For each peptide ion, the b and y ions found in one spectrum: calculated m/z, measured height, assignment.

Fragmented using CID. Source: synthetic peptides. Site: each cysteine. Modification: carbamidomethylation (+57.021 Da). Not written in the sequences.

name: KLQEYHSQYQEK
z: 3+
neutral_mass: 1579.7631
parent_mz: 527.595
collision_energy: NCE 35
mzs: [242.186, 276.155, 284.142, 370.245, 391.688, 400.208, 404.214, 443.725, 460.217, 499.287, 507.754, 541.749, 567.277, 589.285, 606.270, 653.315, 662.351, 670.299, 695.336, 717.836, 726.841, 782.368, 799.410, 886.442, 919.427, 1014.500, 1082.490, 1177.564, 1211.533]
intensities: [3.0, 3.0, 1.0, 3.0, 8.0, 10.0, 2.0, 8.0, 7.0, 21.0, 5.0, 26.0, 9.0, 5.0, 5.0, 19.0, 20.0, 21.0, 8.0, 53.0, 100.0, 32.0, 5.0, 2.0, 3.0, 1.0, 2.0, 2.0, 2.0]
ann: ["b2+", "y2+", "y4++", "b3+", "y6++", "b6++", "y3+", "b7++", "y7++", "b4+", "b8++", "y8++", "y4+", "b9++", "y9++", "b10++", "b5+", "y10++", "y5+", "b11++", "y11++", "y6+", "b6+", "b7+", "y7+", "b8+", "y8+", "b9+", "y9+"]

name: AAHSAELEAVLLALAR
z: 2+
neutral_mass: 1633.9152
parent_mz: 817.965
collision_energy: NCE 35
mzs: [246.156, 280.140, 359.240, 367.172, 413.779, 430.277, 438.210, 478.300, 490.246, 534.842, 543.361, 546.788, 567.252, 599.364, 603.330, 634.882, 638.848, 656.445, 678.398, 680.336, 695.390, 730.909, 746.928, 755.514, 782.446, 809.379, 826.551, 880.416, 955.594, 979.484, 1068.678, 1092.568, 1197.720, 1205.652, 1268.757, 1276.690, 1355.789, 1389.774, 1460.811]
intensities: [3.0, 8.0, 9.0, 7.0, 3.0, 20.0, 12.0, 3.0, 3.0, 4.0, 28.0, 3.0, 11.0, 3.0, 3.0, 8.0, 6.0, 26.0, 4.0, 23.0, 8.0, 9.0, 80.0, 33.0, 18.0, 100.0, 21.0, 14.0, 33.0, 22.0, 21.0, 16.0, 18.0, 11.0, 11.0, 8.0, 16.0, 4.0, 5.0]
ann: ["y2+", "b3+", "y3+", "b4+", "y8++", "y4+", "b5+", "y9++", "b10++", "y10++", "y5+", "b11++", "b6+", "y11++", "b12++", "y12++", "b13++", "y6+", "y13++", "b7+", "b14++", "b15++", "y14++", "y7+", "y15++", "b8+", "y8+", "b9+", "y9+", "b10+", "y10+", "b11+", "y11+", "b12+", "y12+", "b13+", "y13+", "b14+", "b15+"]

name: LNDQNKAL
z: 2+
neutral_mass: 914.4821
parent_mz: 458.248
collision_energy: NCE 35
mzs: [228.134, 331.234, 343.161, 344.685, 392.701, 401.706, 573.336, 585.263, 688.362, 802.405]
intensities: [31.0, 8.0, 16.0, 3.0, 3.0, 18.0, 28.0, 1.0, 100.0, 21.0]
ann: ["b2+", "y3+", "b3+", "y6++", "b7++", "y7++", "y5+", "b5+", "y6+", "y7+"]

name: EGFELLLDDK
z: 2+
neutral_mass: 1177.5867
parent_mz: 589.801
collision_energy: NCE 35
mzs: [262.140, 334.140, 377.167, 463.182, 490.251, 496.769, 525.279, 576.266, 603.335, 689.350, 716.419, 802.435, 845.461, 917.461, 992.530, 1032.488, 1049.551]
intensities: [17.0, 4.0, 66.0, 8.0, 100.0, 11.0, 4.0, 14.0, 98.0, 9.0, 48.0, 8.0, 18.0, 4.0, 3.0, 5.0, 1.0]
ann: ["y2+", "b3+", "y3+", "b4+", "y4+", "y8++", "y9++", "b5+", "y5+", "b6+", "y6+", "b7+", "y7+", "b8+", "y8+", "b9+", "y9+"]